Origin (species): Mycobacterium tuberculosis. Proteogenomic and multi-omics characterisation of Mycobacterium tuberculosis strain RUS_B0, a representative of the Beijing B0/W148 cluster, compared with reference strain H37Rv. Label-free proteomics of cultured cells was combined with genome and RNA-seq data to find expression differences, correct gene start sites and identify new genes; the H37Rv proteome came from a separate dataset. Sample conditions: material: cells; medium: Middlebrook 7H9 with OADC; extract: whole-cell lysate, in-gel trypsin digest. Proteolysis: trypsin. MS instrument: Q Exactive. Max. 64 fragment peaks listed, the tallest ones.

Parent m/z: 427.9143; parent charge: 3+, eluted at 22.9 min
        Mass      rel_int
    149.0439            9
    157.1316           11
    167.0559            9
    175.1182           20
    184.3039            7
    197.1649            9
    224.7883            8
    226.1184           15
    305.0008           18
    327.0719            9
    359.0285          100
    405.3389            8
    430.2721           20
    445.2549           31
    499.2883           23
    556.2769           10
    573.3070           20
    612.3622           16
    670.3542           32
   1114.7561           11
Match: KLDAALPQAQAR
P(correct): 0.90
PTMs: none | Mass error: +0.8 ppm | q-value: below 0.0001 | Organism: Mycobacterium tuberculosis | Order taken from the database: K1-A5, A9-A11
What each peak is: [(175.1182, "y1"), (445.2549, "y4"), (499.2883, "b5"), (556.2769, "y5-NH3"), (573.3070, "y5"), (612.3622, "b6"), (670.3542, "y6")]